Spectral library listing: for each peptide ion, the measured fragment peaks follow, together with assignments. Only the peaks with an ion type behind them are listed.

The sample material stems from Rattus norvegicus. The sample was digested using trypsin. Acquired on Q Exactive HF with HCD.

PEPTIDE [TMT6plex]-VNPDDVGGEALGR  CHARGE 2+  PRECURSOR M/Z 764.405
102.0553 16 immonium E
175.1191 45 y_1+
230.1705 100 cleaved tag
244.0927 12 GGE internal
301.2441 30 a_1+
329.2393 55 b_1+
416.2621 19 y_4+
443.2848 44 b_2+
655.3632 20 b_4+
755.3994 13 p-H2O++
755.9022 17 p-NH3++
758.4182 64 y_8+
770.3895 48 b_5+
869.4536 10 b_6+
873.4531 38 y_9+
1085.5209 35 y_11+
1112.5392 11 b_9+
1183.5630 12 b_10+
1199.5632 33 y_12+
Confidence: 99%

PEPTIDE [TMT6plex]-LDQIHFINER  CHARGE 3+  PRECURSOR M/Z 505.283
101.0715 2 immonium Q
110.0718 100 immonium H
112.0873 3 immonium R-NH3
120.0812 29 immonium F
158.0929 4 y_1-NH3+
175.1193 17 y_1+
230.1707 15 cleaved tag
244.0938 3 DQ internal
257.1404 3 y_4-H2O++
285.1358 4 HF internal
304.1633 3 y_2+
343.2555 5 b_1+
401.1796 4 y_3-NH3+
408.2117 14 y_6++
418.2036 7 y_3+
418.7464 14 b_5++
458.2820 24 b_2+
531.2886 28 y_4+
558.3465 7 a_3+
586.3412 51 b_3+
671.4327 12 a_4+
678.3591 52 y_5+
699.4254 37 b_4+
815.4163 24 y_6+
Confidence: 99%